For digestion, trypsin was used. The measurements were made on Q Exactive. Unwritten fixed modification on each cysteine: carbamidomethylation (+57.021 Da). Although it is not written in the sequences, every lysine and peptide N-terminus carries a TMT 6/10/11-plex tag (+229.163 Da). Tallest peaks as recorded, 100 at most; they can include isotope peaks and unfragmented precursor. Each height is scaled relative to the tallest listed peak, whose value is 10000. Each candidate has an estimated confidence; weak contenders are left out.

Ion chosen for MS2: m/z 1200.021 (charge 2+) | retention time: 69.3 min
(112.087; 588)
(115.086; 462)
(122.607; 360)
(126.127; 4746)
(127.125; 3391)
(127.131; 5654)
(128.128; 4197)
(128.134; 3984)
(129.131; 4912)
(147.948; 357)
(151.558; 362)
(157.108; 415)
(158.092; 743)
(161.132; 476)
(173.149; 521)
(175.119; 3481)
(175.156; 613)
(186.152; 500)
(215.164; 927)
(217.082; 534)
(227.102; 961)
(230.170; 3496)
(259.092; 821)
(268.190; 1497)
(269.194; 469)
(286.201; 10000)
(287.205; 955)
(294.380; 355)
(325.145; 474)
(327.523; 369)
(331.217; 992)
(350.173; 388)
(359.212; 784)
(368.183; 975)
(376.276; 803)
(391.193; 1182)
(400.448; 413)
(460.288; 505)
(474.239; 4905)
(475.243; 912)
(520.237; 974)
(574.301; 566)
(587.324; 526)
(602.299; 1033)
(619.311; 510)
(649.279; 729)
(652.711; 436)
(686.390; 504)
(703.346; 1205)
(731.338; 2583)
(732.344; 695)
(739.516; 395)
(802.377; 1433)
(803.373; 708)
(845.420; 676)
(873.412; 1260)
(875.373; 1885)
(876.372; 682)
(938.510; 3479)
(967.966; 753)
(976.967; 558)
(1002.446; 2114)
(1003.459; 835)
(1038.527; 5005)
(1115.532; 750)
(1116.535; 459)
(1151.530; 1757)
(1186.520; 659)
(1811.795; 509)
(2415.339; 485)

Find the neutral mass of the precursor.
The calculation (m/z − 1.00728) × 2 returns 2398.027 Da.

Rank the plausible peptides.
EDQEAAELLS[Phospho]EPEEESER [0.99]

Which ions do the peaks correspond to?
127.131: reporter ion, 129.131: reporter ion, 474.239: b2, 126.127: reporter ion, 128.128: reporter ion, 128.134: reporter ion, 230.170: cleaved tag, 175.119: y1, 127.125: reporter ion, 731.338: b4, 1002.446: b7, 875.373: y7, 802.377: b5, 873.412: b6, 703.346: a4, 391.193: y3, 602.299: b3, 331.217: a1, 520.237: y4, 475.243: b2 isotope, 359.212: b1, 1115.532: b8, 158.092: y1-17, 649.279: y5, 732.344: b4 isotope, 876.372: y7 isotope, 845.420: a6, 1186.520: y10-98, 112.087: R-17 immonium, 574.301: a3, 1116.535: b8 isotope, 157.108: y1-18

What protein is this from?
E3 ubiquitin-protein ligase RNF213 (RNF213, Q63HN8), residues 1249 to 1266.